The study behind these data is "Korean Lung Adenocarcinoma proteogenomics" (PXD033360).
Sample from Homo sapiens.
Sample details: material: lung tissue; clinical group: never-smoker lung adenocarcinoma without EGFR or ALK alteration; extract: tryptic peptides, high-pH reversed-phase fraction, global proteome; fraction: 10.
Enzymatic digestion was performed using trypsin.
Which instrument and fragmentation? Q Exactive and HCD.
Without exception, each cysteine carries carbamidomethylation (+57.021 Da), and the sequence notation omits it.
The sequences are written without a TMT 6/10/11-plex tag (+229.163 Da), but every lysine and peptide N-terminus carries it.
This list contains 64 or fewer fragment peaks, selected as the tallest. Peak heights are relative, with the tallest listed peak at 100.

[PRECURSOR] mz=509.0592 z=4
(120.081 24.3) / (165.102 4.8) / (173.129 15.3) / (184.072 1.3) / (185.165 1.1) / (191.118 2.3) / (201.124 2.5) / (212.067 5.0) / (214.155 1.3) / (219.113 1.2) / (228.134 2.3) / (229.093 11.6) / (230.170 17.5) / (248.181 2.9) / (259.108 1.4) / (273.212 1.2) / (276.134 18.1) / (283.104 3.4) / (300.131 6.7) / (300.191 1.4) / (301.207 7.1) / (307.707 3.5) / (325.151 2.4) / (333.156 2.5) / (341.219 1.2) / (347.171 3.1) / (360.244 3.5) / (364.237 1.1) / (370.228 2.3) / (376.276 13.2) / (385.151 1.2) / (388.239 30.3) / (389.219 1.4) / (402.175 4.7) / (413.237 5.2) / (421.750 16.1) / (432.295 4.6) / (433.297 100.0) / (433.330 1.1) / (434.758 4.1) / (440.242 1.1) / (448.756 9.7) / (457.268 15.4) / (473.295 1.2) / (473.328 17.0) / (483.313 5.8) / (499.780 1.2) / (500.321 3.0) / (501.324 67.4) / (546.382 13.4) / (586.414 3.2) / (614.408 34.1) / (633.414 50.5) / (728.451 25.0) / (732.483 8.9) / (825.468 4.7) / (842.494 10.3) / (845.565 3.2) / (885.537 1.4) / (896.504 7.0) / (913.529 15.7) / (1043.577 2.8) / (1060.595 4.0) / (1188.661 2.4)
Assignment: ASLINNAFQLVSIGK
Assignment confidence: very strong
Formula: C87[13C]8H159N21[15N]2O25; Calculated mass: 2032.2087 Da; Precursor mass error: -0.5 ppm; Bonds covered: 14 of 14; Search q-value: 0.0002; Protein's organism: Homo sapiens
Labelled peaks: [(120.081, "F immonium"), (173.129, "SL-28 internal"), (191.118, "AF-28 internal"), (201.124, "SL internal"), (219.113, "AF internal"), (228.134, "IN internal"), (229.093, "NN internal"), (230.170, "intact tag"), (273.212, "a1"), (276.134, "FQ internal"), (300.131, "NNA internal"), (300.191, "LVS internal"), (301.207, "b1"), (333.156, "NAF internal"), (341.219, "LIN internal"), (347.171, "AFQ internal"), (360.244, "a2"), (370.228, "b2-18"), (376.276, "y1"), (388.239, "b2"), (389.219, "FQL internal"), (433.297, "y2"), (473.328, "a3"), (483.313, "b3-18"), (501.324, "b3"), (546.382, "y3"), (586.414, "a4"), (614.408, "b4"), (633.414, "y4"), (728.451, "b5"), (732.483, "y5"), (825.468, "b6-17"), (842.494, "b6"), (845.565, "y6"), (885.537, "a7"), (896.504, "b7-17"), (913.529, "b7"), (1043.577, "b8-17"), (1060.595, "b8"), (1188.661, "b9")]